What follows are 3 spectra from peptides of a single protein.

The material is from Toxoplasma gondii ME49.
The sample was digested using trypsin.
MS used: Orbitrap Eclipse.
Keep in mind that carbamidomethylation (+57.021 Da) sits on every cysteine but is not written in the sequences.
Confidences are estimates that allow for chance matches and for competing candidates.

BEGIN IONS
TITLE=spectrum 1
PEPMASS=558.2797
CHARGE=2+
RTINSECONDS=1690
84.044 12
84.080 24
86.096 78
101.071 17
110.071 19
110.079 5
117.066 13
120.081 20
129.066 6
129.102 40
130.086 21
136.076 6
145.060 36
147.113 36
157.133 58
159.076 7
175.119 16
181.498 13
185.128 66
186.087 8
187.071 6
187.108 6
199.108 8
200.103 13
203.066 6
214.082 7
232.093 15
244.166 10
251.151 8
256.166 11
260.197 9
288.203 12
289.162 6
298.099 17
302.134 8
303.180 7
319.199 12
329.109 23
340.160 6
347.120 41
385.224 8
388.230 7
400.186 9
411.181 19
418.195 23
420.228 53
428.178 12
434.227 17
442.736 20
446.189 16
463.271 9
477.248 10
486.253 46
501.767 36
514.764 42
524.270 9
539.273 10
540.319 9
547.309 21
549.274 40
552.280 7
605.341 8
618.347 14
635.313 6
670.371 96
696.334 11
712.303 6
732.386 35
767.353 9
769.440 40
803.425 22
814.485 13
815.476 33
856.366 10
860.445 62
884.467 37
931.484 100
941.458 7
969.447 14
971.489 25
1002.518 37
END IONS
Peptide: SGSDVLHCLK [very high, 99%]
Ion assignments:
147.113 y_1 +K
260.197 y_2 +L
420.228 y_3 +C
670.371 y_5 +LH
769.440 y_6 +V
385.224 y_6^2
884.467 y_7 +D
442.736 y_7^2
486.253 y_8^2 +S
514.764 y_9^2 +G
145.060 b_2 +SG
232.093 b_3 +S
347.120 b_4 +D
446.189 b_5 +V
696.334 b_7 +LH
856.366 b_8 +C
969.447 b_9 +L
129.102 y_1-18
130.086 y_1-17
539.273 y_4-18
434.227 y_7-17^2
477.248 y_8-18^2
214.082 b_3-18
329.109 b_4-18
428.178 b_5-18
117.066 a_2
418.195 a_5
941.458 a_9
549.274 p-18^2
203.066 int. SD
251.151 int. LH
298.099 int. HC
302.134 int. SDV
411.181 int. LHC
84.080 imm. K-17
86.096 imm. L/I
110.071 imm. H

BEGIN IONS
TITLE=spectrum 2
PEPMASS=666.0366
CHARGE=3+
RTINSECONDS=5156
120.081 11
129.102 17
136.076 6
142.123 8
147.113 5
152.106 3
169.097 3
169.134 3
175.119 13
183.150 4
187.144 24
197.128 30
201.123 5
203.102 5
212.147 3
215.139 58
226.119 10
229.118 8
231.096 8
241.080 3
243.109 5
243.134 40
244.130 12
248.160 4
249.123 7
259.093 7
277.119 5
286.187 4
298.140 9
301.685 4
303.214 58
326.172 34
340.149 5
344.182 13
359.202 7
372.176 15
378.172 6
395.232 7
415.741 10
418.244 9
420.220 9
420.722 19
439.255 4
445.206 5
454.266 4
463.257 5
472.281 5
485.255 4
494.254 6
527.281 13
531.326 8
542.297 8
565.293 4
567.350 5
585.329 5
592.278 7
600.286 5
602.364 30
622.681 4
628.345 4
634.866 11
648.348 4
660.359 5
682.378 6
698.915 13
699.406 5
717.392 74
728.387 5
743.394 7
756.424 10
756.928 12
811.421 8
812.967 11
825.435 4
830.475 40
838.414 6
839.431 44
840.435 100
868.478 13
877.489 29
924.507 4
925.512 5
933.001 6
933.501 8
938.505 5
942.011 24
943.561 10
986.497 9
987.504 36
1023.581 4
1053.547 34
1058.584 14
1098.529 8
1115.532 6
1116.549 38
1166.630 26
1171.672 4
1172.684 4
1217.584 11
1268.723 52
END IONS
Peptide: IEELDKPIDIIDAIDKR [very high, 99%]
Ion assignments:
175.119 y_1 +R
303.214 y_2 +K
418.244 y_3 +D
531.326 y_4 +I
602.364 y_5 +A
301.685 y_5^2
717.392 y_6 +D
359.202 y_6^2
830.475 y_7 +I
415.741 y_7^2
943.561 y_8 +I
472.281 y_8^2
1058.584 y_9 +D
1171.672 y_10 +I
1268.723 y_11 +P
634.866 y_11^2
698.915 y_12^2 +K
756.424 y_13^2 +D
812.967 y_14^2 +L
877.489 y_15^2 +E
942.011 y_16^2 +E
628.345 y_16^3
243.134 b_2 +IE
372.176 b_3 +E
485.255 b_4 +L
600.286 b_5 +D
728.387 b_6 +K
825.435 b_7 +P
1053.547 b_9 +ID
527.281 b_9^2
1166.630 b_10 +I
286.187 y_2-17
585.329 y_5-17
868.478 y_15-18^2
933.001 y_16-18^2
933.501 y_16-17^2
215.139 a_2
344.182 a_3
660.359 p-17^3
201.123 int. LD-28
229.118 int. LD
231.096 int. EE-28
241.080 int. EE-18
244.130 int. DK
259.093 int. EE
326.172 int. PID
439.255 int. PIDI
454.266 int. LDKP
756.928 y_13^2 13C
1172.684 y_10 13C
Looks chimeric with: LTEFPAEFFTK, charge 2, m/z 665.34; its peaks: y_1 147.113, y_2 248.160, y_3 395.232, y_4 542.297, y_7 839.431, y_8 986.497

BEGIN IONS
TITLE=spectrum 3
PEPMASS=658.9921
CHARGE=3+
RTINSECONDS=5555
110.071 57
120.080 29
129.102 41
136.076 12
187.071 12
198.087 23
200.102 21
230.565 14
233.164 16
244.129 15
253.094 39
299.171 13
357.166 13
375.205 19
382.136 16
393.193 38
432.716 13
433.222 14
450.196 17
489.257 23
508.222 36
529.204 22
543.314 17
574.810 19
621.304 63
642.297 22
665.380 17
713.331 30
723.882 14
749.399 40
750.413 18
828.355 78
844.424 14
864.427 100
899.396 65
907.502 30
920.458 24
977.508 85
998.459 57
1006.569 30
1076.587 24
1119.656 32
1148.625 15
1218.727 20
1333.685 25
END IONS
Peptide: HDEFLADAVIDKLDSMR [very high, 99%]
Ion assignments:
393.193 y_3 +SMR
508.222 y_4 +D
621.304 y_5 +L
749.399 y_6 +K
375.205 y_6^2
864.427 y_7 +D
432.716 y_7^2
977.508 y_8 +I
489.257 y_8^2
1076.587 y_9 +V
1333.685 y_12 +ADA
723.882 y_13^2 +L
253.094 b_2 +HD
382.136 b_3 +E
529.204 b_4 +F
642.297 b_5 +L
713.331 b_6 +A
357.166 b_6^2
828.355 b_7 +D
899.396 b_8 +A
450.196 b_8^2
998.459 b_9 +V
187.071 int. AD
244.129 int. DK
110.071 imm. H
120.080 imm. F
433.222 y_7^2 13C

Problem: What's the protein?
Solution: Rhoptry neck protein RON1 (RON1, A0A125YHF5).

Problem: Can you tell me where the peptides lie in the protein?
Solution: HDEFLADAVIDKLDSMR (187-203), IEELDKPIDIIDAIDKR (310-326), SGSDVLHCLK (327-336).

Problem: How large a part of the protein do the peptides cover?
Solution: 44 out of 1158 residues (4%).